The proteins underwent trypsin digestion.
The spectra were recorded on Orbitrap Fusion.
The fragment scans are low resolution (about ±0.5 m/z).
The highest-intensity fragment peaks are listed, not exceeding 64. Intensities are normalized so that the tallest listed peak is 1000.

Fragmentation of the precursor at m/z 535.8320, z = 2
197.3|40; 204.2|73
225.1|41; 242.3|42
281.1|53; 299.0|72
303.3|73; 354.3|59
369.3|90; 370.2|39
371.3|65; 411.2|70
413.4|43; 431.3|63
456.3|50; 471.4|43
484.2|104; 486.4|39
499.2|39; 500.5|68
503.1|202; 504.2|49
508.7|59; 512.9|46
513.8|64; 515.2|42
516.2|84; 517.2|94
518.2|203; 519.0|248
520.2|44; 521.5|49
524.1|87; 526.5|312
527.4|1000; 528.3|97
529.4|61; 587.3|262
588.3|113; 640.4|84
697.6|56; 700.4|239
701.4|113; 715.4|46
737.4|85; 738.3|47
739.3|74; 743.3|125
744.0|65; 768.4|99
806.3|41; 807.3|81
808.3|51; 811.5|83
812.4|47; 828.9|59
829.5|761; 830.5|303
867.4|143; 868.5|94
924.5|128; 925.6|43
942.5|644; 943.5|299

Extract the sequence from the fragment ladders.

The precursor sits at m/z 535.8320 with charge 2+, so the neutral mass is 1069.649 Da.

Reading from the C-terminal end, the y series starts at water plus a proton (19.018):
y2 204.2: +185.2 = a gap, perhaps A + N, or G + K/Q
y3 303.3: +99.1 = V
y4 431.3: +128.0 = K/Q
y ion 587.3: +156.0 = a gap, perhaps R, or G + V
y ion 700.4: +113.1 = L/I
y ion 829.5: +129.1 = E
y ion 942.5: +113.0 = L/I
Mass difference, last y ion to MH+: 128.2 = K/Q

The b ladder begins at 1.007 (a proton) and is read from the N-terminus:
b2 242.3: +241.3 = a gap, perhaps K/Q + L/I
b3 371.3: +129.0 = E
b4 484.2: +112.9 = L/I
b ion 640.4: +156.2 = a gap, perhaps R, or G + V
b ion 768.4: +128.0 = K/Q
b ion 867.4: +99.0 = V
b ion 924.5: +57.1 = G
Last b ion to MH+ minus water: 128.1 = K/Q

Combined: (K/Q)LEL[156.2 Da](K/Q)VG(K/Q). These steps give only the mass of each gap. Each L may be isoleucine.

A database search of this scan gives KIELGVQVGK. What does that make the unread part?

Gap 156.2 -> GV (156.090)
Peptide mass: 1069.650 Da (calculated).

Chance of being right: 99%
Fragment assignments: 204.2 y2 | 225.1 b2-NH3 | 242.3 b2 | 303.3 y3 | 354.3 b3-NH3 | 371.3 b3 | 431.3 y4 | 456.3 a4 | 484.2 b4 | 526.5 parent-H2O²⁺ | 587.3 y6 | 588.3 y6 M+1 | 640.4 b6 | 700.4 y7 | 701.4 y7 M+1 | 768.4 b7 | 811.5 y8-H2O | 829.5 y8 | 830.5 y8 M+1 | 867.4 b8 | 868.5 b8 M+1 | 924.5 b9 | 942.5 y9 | 943.5 y9 M+1